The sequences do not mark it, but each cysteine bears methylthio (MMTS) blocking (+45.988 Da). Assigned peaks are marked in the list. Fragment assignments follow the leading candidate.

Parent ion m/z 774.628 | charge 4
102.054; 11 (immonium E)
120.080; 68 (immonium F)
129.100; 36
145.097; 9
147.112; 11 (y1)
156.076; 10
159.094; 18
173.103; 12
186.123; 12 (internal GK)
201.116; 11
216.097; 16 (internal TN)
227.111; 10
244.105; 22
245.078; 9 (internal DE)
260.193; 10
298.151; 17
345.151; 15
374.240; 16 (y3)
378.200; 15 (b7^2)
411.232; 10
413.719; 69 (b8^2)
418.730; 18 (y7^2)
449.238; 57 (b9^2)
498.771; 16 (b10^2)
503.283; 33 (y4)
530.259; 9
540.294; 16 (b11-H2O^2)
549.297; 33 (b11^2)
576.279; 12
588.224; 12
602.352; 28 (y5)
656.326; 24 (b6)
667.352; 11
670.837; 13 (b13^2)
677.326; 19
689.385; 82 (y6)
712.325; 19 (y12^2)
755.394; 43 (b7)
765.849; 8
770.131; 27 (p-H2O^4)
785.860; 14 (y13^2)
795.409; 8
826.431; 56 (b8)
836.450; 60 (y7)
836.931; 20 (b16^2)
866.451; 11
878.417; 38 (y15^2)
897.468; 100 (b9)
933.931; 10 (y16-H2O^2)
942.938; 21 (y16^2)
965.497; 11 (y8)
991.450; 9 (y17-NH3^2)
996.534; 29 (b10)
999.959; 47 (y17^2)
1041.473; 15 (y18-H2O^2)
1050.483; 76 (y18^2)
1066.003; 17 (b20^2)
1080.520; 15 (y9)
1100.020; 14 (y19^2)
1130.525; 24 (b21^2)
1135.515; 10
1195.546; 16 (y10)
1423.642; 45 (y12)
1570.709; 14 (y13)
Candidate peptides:
- DSDKPIVAAVTNEGKFPMDDEFSVENLK, 99%
Modified residues: none | Chemical formula: C135H211N33O48S | Calculated monoisotopic mass: 3094.4805 Da | Cleavages seen: 19 of 27 | Species: Heligmosomoides polygyrus | Measured neutral mass: 3094.483 Da | Order not fixed by the main ion series: D1-I6, G14-K15, P17-M18, N26-L27

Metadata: The sample was sourced from Heligmosomoides polygyrus bakeri. Conditions of this sample: material: excretory-secretory products; time: L4 stage (6 days post infection). The proteins had been digested by trypsin. Spectra from LTQ Orbitrap Elite.